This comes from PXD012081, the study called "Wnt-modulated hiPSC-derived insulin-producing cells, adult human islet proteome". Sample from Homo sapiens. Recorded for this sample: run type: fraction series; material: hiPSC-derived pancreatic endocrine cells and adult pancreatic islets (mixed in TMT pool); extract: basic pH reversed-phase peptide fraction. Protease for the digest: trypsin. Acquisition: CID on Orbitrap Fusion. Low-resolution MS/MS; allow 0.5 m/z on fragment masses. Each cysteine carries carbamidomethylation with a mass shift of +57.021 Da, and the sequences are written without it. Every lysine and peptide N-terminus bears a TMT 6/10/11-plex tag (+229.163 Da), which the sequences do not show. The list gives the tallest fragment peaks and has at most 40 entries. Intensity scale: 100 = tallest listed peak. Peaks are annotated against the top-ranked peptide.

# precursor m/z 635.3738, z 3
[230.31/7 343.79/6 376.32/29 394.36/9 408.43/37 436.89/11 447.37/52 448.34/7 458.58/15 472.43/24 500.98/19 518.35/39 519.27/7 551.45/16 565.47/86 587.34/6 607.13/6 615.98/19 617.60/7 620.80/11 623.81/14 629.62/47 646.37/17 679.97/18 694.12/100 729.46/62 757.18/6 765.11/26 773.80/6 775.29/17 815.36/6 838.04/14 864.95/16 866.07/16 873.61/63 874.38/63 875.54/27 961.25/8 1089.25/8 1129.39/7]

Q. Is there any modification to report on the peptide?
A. No, none to report.

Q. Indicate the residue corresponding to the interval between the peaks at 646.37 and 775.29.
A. The gap equals 128.92 and corresponds to glutamate (E), which has a residue mass of 129.04.

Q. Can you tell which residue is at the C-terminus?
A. K, lysine.

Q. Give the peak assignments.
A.
  376.32 y1+ +K
  447.37 y2+ +A
  518.35 y3+ +A
  646.37 y4+ +Q
  775.29 y5+ +E
  587.34 b1+ +K
  343.79 b2++ +V
  815.36 b3+ +E
  408.43 b3++
  436.89 b4++ +G
  500.98 b6++ +AG
  565.47 b7++ +E
  694.12 b9++ +EQ
  729.46 b10++ +A
  765.11 b11++ +A
  620.80 b8-H2O++
  472.43 b5++ or y7-H2O++
  629.62 p-H2O+++
  448.34 y2+ M+1
  519.27 y3+ M+1

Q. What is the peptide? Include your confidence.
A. KVEGAGEEQAAK 99%

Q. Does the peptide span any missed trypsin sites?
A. Missed cleavage count: 1; located after K1.